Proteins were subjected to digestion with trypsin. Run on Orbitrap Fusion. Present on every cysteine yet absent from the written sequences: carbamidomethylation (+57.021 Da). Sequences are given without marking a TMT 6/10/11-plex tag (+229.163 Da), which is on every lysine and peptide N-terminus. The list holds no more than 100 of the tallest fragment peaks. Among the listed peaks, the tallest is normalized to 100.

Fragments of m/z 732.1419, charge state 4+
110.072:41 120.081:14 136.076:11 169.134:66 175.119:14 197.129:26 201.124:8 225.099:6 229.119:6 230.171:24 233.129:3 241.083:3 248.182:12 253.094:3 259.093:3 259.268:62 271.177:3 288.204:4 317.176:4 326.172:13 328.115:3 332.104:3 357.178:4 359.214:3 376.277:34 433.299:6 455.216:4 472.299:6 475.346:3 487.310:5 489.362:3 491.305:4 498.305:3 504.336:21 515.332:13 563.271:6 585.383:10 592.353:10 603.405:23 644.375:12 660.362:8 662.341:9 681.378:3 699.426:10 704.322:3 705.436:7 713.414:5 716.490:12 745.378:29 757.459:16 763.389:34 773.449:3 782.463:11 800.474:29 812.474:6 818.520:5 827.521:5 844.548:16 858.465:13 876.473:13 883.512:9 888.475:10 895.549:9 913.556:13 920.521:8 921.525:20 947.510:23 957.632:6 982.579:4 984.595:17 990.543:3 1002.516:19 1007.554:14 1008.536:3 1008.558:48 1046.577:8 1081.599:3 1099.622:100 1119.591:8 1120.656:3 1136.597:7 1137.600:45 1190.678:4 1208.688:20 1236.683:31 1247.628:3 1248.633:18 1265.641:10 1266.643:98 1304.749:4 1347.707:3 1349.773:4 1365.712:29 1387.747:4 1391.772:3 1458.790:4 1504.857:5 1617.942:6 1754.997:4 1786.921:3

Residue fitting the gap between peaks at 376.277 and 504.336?
Gap of 128.059 observed, consistent with residue mass 128.059 for glutamine (Q).

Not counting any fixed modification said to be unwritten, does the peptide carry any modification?
Yes. On the peptide: oxidation on M1.

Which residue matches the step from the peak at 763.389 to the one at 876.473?
The step is 113.084; leucine or isoleucine (L/I) has residue mass 113.084 and matches it.

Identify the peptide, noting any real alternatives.
M[Oxidation]GEVTIAVFDDTCGNLIQIVQK 99%

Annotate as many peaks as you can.
imm. F 120.08
cleaved tag 230.17
int(CGN) 332.10
y1 376.28
y2-NH3 487.31
y2 504.34
b3 563.27
y3 603.41
b4 662.34
y4 716.49
b5-H2O 745.38
b5 763.39
b6-CH4SO 812.47
y5-NH3 827.52
y5 844.55
b6-H2O 858.47
b6 876.47
b7-CH4SO 883.51
b7 947.51
y6 957.63
b8-CH4SO 982.58
b8 1046.58

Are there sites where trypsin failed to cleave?
Zero.

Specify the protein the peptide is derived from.
Uncharacterized protein YurT (yurT, O32161), residues 106 to 127.

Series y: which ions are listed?
y1, y2, y3, y4, y5 and y6.